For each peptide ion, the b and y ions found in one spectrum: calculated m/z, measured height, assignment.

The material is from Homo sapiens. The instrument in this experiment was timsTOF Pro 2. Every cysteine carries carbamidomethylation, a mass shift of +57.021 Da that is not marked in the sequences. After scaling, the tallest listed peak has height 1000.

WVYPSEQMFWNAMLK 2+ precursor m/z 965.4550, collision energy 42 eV
286.155 [1000] [b_2+]
391.237 [687] [y_3+]
449.218 [1000] [b_3+]
462.274 [388] [y_4+]
546.271 [149] [b_4+]
576.317 [537] [y_5+]
762.397 [373] [y_6+]
909.465 [687] [y_7+]
1168.564 [642] [y_9+]
1297.607 [149] [y_10+]
1384.639 [731] [y_11+]
1481.692 [776] [y_12+]
1644.755 [642] [y_13+]

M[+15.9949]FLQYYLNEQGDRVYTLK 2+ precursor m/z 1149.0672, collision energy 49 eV
295.111 [523] [b_2+]
408.195 [1000] [b_3+]
524.308 [500] [y_4+]
779.477 [227] [y_6+]
975.464 [273] [b_7+]
1435.754 [250] [y_12+]

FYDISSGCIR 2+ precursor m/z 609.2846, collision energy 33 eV
426.166 [1000] [b_3+]
592.287 [375] [y_5+]
679.319 [288] [y_6+]
792.403 [538] [y_7+]
907.430 [600] [y_8+]

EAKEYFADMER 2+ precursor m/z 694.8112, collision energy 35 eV
329.182 [177] [b_3+]
435.202 [758] [y_3+]
458.225 [419] [b_4+]
550.229 [355] [y_4+]
621.266 [371] [y_5+]
621.288 [839] [b_5+]
768.334 [871] [y_6+]
768.356 [693] [b_6+]
931.398 [774] [y_7+]
1060.440 [661] [y_8+]
1188.535 [1000] [y_9+]

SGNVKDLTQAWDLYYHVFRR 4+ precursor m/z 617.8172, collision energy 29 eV
439.243 [1000] [y_6++]
478.288 [549] [y_3+]
577.317 [863] [y_8++]
634.830 [274] [y_9++]
714.378 [412] [b_7+]
727.870 [784] [y_10++]
763.389 [451] [y_11++]
815.426 [824] [b_8+]
1268.653 [529] [y_9+]

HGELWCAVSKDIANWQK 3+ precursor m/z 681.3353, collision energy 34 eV
324.130 [591] [b_3+]
437.725 [682] [y_7++]
646.331 [250] [y_5+]
854.361 [955] [b_7+]
874.442 [227] [y_7+]
953.430 [1000] [b_8+]
1002.537 [227] [y_8+]
1040.462 [227] [b_9+]
1089.569 [227] [y_9+]
1188.637 [500] [y_10+]

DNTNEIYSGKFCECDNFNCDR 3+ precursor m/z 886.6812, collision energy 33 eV
230.077 [74] [b_2+]
290.146 [360] [y_2+]
331.125 [419] [b_3+]
445.168 [162] [b_4+]
450.177 [346] [y_3+]
470.683 [162] [y_7++]
550.698 [368] [y_8++]
564.219 [522] [y_4+]
574.210 [1000] [b_5+]
615.219 [346] [y_9++]
687.294 [287] [b_6+]
695.234 [257] [y_10++]
711.288 [279] [y_5+]
715.306 [257] [b_12++]
768.769 [485] [y_11++]
779.828 [110] [b_13++]
825.331 [309] [y_6+]
832.816 [147] [y_12++]
850.358 [162] [b_7+]
861.327 [309] [y_13++]
904.843 [772] [y_14++]
937.390 [81] [b_8+]
940.358 [147] [y_7+]
974.378 [375] [b_16++]
986.375 [824] [y_15++]
1042.917 [824] [y_16++]
1047.912 [485] [b_17++]
1100.388 [74] [y_8+]
1107.438 [250] [y_17++]
1164.459 [434] [y_18++]
1184.949 [412] [b_19++]
1214.983 [640] [y_19++]
1229.431 [221] [y_9+]
1269.575 [96] [b_11+]
1389.462 [184] [y_10+]
1429.605 [184] [b_12+]
1536.530 [74] [y_11+]

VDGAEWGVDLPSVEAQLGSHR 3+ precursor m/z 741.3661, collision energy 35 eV
215.103 [313] [b_2+]
272.124 [163] [b_3+]
312.178 [238] [y_2+]
343.161 [374] [b_4+]
349.191 [197] [y_6++]
384.709 [320] [y_7++]
399.210 [211] [y_3+]
449.230 [592] [y_8++]
456.231 [476] [y_4+]
472.204 [143] [b_5+]
498.765 [197] [y_9++]
542.281 [320] [y_10++]
569.315 [564] [y_5+]
590.807 [564] [y_11++]
647.349 [320] [y_12++]
658.283 [395] [b_6+]
697.374 [374] [y_6+]
704.863 [401] [y_13++]
715.305 [483] [b_7+]
754.397 [367] [y_14++]
768.411 [979] [y_7+]
782.908 [313] [y_15++]
875.947 [320] [y_16++]
897.454 [75] [y_8+]
929.400 [82] [b_9+]
940.469 [320] [y_17++]
975.987 [361] [y_18++]
996.522 [82] [y_9+]
1004.498 [578] [y_19++]
1042.484 [354] [b_10+]
1062.011 [395] [y_20++]
1083.554 [211] [y_10+]
1180.607 [1000] [y_11+]
1226.569 [156] [b_12+]
1293.691 [143] [y_12+]
1408.718 [150] [y_13+]

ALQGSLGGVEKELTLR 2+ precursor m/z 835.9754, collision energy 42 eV
313.187 [388] [b_3+]
370.208 [358] [b_4+]
389.251 [328] [y_3+]
457.241 [836] [b_5+]
502.335 [702] [y_4+]
570.325 [358] [b_6+]
627.346 [537] [b_7+]
631.377 [507] [y_5+]
759.472 [1000] [y_6+]
783.436 [343] [b_9+]
888.515 [507] [y_7+]
987.583 [328] [y_8+]
1040.573 [149] [b_11+]
1044.605 [478] [y_9+]
1101.626 [403] [y_10+]
1169.616 [582] [b_12+]
1214.710 [373] [y_11+]
1301.742 [388] [y_12+]
1358.764 [463] [y_13+]

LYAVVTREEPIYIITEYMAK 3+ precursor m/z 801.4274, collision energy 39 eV
277.155 [735] [b_2+]
348.192 [603] [b_3+]
349.190 [133] [y_3+]
447.260 [795] [b_4+]
512.254 [578] [y_4+]
531.285 [1000] [b_9++]
546.329 [289] [b_5+]
579.811 [265] [b_10++]
636.353 [446] [b_11++]
641.296 [446] [y_5+]
717.885 [398] [b_12++]
742.344 [603] [y_6+]
800.402 [253] [y_13++]
803.477 [349] [b_7+]
855.428 [313] [y_7+]
932.520 [277] [b_8+]
968.512 [578] [y_8+]
978.511 [554] [y_16++]
1027.546 [494] [b_17++]
1061.563 [133] [b_9+]
1063.564 [832] [y_18++]
1131.575 [385] [y_9+]
1158.615 [120] [b_10+]
1244.660 [361] [y_10+]
1271.699 [422] [b_11+]
1341.712 [663] [y_11+]
1434.763 [482] [b_12+]

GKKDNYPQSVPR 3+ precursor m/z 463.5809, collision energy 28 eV
272.172 [333] [y_2+]
314.219 [90] [b_3+]
371.240 [739] [y_3+]
429.246 [396] [b_4+]
458.272 [694] [y_4+]
466.235 [613] [b_8++]
480.749 [369] [y_8++]
543.289 [108] [b_5+]
559.285 [450] [b_10++]
586.331 [1000] [y_5+]
666.357 [315] [y_11++]
683.383 [585] [y_6+]
706.352 [333] [b_6+]
803.405 [315] [b_7+]

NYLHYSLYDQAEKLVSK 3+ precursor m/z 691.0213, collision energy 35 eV
234.145 [575] [y_2+]
278.114 [805] [b_2+]
333.213 [115] [y_3+]
346.164 [586] [b_5++]
352.221 [126] [y_6++]
387.740 [161] [y_7++]
391.198 [598] [b_3+]
446.222 [322] [b_7++]
446.297 [862] [y_4+]
451.769 [299] [y_8++]
509.282 [241] [y_9++]
528.257 [689] [b_4+]
574.392 [931] [y_5+]
585.267 [1000] [b_9++]
590.814 [552] [y_10++]
647.356 [276] [y_11++]
649.296 [333] [b_10++]
690.872 [241] [y_12++]
691.320 [575] [b_5+]
703.435 [782] [y_6+]
772.404 [126] [y_13++]
774.472 [678] [y_7+]
778.352 [310] [b_6+]
840.933 [437] [y_14++]
891.436 [138] [b_7+]
897.475 [368] [y_15++]
902.531 [276] [y_8+]
979.007 [448] [y_16++]
1017.557 [563] [y_9+]
1054.499 [287] [b_8+]
1180.621 [126] [y_10+]
1293.705 [299] [y_11+]
1297.585 [287] [b_10+]
1368.622 [299] [b_11+]
1497.664 [425] [b_12+]

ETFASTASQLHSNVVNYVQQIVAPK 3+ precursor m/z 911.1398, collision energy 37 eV
315.203 [177] [y_3+]
378.166 [266] [b_3+]
392.240 [583] [y_7++]
414.271 [607] [y_4+]
449.203 [481] [b_4+]
580.327 [1000] [y_10++]
629.861 [607] [y_11++]
655.414 [139] [y_6+]
687.818 [127] [b_13++]
783.472 [544] [y_7+]
882.541 [342] [y_8+]
1012.550 [468] [y_18++]
1045.604 [127] [y_9+]
1098.592 [127] [y_20++]
1142.108 [342] [y_21++]
1159.647 [570] [y_10+]
1177.627 [709] [y_22++]
1209.108 [139] [b_22++]
1251.161 [696] [y_23++]
1258.715 [253] [y_11+]
1301.685 [785] [y_24++]
1473.697 [127] [b_14+]